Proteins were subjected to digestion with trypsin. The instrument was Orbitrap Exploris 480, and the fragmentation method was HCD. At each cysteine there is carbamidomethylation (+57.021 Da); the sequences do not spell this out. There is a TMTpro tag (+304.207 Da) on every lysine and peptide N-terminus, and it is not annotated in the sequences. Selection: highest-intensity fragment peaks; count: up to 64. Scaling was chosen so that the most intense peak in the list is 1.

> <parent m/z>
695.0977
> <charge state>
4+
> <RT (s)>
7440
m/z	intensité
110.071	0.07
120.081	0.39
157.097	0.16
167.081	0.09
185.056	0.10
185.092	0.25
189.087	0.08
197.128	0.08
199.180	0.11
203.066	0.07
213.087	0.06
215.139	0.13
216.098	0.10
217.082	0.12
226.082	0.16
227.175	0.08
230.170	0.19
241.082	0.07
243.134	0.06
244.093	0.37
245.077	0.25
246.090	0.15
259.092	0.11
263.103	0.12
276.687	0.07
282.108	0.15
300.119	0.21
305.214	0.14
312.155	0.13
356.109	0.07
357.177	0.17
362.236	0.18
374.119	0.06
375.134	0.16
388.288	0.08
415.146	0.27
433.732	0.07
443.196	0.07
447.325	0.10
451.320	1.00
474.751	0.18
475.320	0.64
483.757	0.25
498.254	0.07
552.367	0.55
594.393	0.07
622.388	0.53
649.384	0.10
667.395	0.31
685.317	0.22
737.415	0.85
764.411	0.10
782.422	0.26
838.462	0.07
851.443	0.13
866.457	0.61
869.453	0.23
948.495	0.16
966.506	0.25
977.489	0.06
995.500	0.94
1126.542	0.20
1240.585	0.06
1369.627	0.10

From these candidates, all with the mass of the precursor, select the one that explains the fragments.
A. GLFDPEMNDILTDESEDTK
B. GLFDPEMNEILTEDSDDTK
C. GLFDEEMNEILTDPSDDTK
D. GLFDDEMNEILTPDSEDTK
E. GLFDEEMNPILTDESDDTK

C, sequence GLFDEEMNEILTDPSDDTK. Matched b and y ions per candidate: 8 for A, 10 for B, 17 for C, 8 for D and 14 for E.

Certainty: near certain
Peak annotations: y1 451.320 | b6 995.500 | b4 737.415 | b2 475.320 | b5 866.457 | y2 552.367 | b3 622.388 | imm(F) 120.081 | int NE 244.093 | y3 667.395 | int DPSD 415.146 | y4 782.422 | int PS 185.092 | y6²⁺ 483.757 | int DE 245.077 | y6 966.506 | y5 869.453 | int DPS 300.119 | b7 1126.542 | b1 362.236 | y6-H2O²⁺ 474.751 | int NEI 357.177 | y6-H2O 948.495 | int EMN 375.134 | int NE-H2O 226.082 | int PS-CO 157.097 | int MN 246.090 | int DPS-H2O 282.108 | whole tag 305.214 | y5-H2O 851.443 | int LT 215.139 | int TD 217.082 | int FD 263.103 | int IL-CO 199.180 | int EE 259.092 | int SD-H2O 185.056 | y3-H2O 649.384 | a2 447.325 | b9 1369.627 | int NE-CO 216.098 | y4-H2O 764.411 | int PS-H2O 167.081 | int IL 227.175 | int LT-H2O 197.128 | int TD-CO 189.087 | a5 838.462 | int SD 203.066 | a3 594.393 | int EE-H2O 241.082 | y2²⁺ 276.687 | int DEE-H2O 356.109 | b6-H2O 977.489 | int EI 243.134 | int DP 213.087 | int DEE 374.119 | b8 1240.585